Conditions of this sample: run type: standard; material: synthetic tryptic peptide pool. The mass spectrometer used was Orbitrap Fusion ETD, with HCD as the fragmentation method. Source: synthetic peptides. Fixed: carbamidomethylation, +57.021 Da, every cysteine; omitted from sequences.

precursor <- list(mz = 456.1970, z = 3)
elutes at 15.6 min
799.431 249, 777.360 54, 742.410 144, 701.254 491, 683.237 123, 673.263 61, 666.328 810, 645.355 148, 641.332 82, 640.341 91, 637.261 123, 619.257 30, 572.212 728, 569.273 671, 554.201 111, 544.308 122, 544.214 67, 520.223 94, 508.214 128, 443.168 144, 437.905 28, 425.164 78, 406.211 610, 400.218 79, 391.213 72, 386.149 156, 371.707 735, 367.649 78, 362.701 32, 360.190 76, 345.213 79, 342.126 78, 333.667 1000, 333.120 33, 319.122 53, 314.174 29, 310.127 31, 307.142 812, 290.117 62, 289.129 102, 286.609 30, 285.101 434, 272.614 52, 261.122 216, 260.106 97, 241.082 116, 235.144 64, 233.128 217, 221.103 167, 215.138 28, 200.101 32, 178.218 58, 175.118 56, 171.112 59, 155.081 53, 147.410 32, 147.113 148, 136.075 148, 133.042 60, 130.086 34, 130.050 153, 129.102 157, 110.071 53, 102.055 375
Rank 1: M(ox)HTGEEPYVCK
Confidence in the match: 0.99
Formula: C57H87N15O20S2
Calculated mass: 1365.5693 Da
Precursor mass error: -0.1 ppm
Backbone bonds with an ion: 9 of 10
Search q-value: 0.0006
Order not shown by the fragments: M1-H2
Interpreted peaks:
799.431 249 = n/a, 777.360 54 = y6-H2O, 742.410 144 = n/a, 701.254 491 = b6, 683.237 123 = b6-H2O, 673.263 61 = a6, 666.328 810 = y5, 645.355 148 = n/a, 641.332 82 = n/a, 640.341 91 = n/a, 637.261 123 = b6-CH4SO, 619.257 30 = n/a, 572.212 728 = b5, 569.273 671 = y4, 554.201 111 = b5-H2O, 544.308 122 = n/a, 544.214 67 = a5, 520.223 94 = internal-PYVC, 508.214 128 = b5-CH4SO, 443.168 144 = b4, 437.905 28 = n/a, 425.164 78 = n/a, 406.211 610 = y3, 400.218 79 = n/a, 391.213 72 = n/a, 386.149 156 = b3, 371.707 735 = n/a, 367.649 78 = n/a, 362.701 32 = n/a, 360.190 76 = internal-PYV, 345.213 79 = n/a, 342.126 78 = b6-H2O++, 333.667 1000 = y5++, 333.120 33 = n/a, 319.122 53 = n/a, 314.174 29 = n/a, 310.127 31 = n/a, 307.142 812 = y2, 290.117 62 = y2-NH3, 289.129 102 = y2-H2O, 286.609 30 = b5++, 285.101 434 = b2, 272.614 52 = n/a, 261.122 216 = internal-PY, 260.106 97 = internal-VC, 241.082 116 = n/a, 235.144 64 = n/a, 233.128 217 = internal-PY-CO, 221.103 167 = b2-CH4SO, 215.138 28 = n/a, 200.101 32 = n/a, 178.218 58 = n/a, 175.118 56 = n/a, 171.112 59 = n/a, 155.081 53 = n/a, 147.410 32 = n/a, 147.113 148 = y1, 136.075 148 = Imm-Y, 133.042 60 = Imm-C(cam), 130.086 34 = y1-NH3, 130.050 153 = n/a, 129.102 157 = y1-H2O, 110.071 53 = Imm-H, 102.055 375 = Imm-E